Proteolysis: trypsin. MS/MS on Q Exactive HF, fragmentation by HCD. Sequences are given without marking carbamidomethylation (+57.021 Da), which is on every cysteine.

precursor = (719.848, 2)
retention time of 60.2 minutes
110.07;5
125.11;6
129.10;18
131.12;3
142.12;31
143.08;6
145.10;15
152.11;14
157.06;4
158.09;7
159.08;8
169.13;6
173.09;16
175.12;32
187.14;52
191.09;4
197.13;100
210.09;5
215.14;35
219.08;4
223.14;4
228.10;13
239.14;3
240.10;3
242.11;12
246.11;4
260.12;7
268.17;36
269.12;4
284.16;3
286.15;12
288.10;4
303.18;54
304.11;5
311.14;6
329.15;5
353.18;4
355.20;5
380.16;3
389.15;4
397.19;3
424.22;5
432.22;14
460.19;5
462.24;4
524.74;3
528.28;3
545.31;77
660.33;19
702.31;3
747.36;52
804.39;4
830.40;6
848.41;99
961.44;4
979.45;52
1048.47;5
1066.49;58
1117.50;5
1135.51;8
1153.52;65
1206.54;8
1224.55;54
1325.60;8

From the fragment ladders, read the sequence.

The precursor at m/z 719.848, charge 2+, has a neutral mass of 1437.681 Da.

y ladder, starting at 19.018 for water plus a proton, read from the C-terminus:
y1 175.12: +156.10 = R
y2 303.18: +128.06 = Q
y3 432.22: +129.04 = E
y4 545.31: +113.09 = L/I
y5 660.33: +115.02 = D
y6 747.36: +87.03 = S
y7 848.41: +101.05 = T
y8 979.45: +131.04 = M
y9 1066.49: +87.04 = S
y10 1153.52: +87.03 = S
y11 1224.55: +71.03 = A
y12 1325.60: +101.05 = T
From the last y ion up to MH+: 113.09 = L/I

The sequence assigned to this spectrum is LTASSMTSDLEQR, and its computed mass is 1437.677 Da. The ladders do not distinguish L from I.

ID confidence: near certain, 99%
Marked peaks:
145.10: int TA-CO
158.09: y1-NH3
159.08: int AS
173.09: int TA
175.12: y1
187.14: a2
191.09: int SM-CO
197.13: b2-H2O
215.14: b2
219.08: int SM
228.10: int ASS-H2O
242.11: int TAS-H2O
246.11: int ASS
260.12: int TAS
268.17: b3-H2O
286.15: y2-NH3
303.18: y2
304.11: int TSD
355.20: b4-H2O
432.22: y3
524.74: y9-H2O++
528.28: y4-NH3
545.31: y4
660.33: y5
747.36: y6
830.40: y7-H2O
848.41: y7
961.44: y8-H2O
979.45: y8
1048.47: y9-H2O
1066.49: y9
1135.51: y10-H2O
1153.52: y10
1206.54: y11-H2O
1224.55: y11
1325.60: y12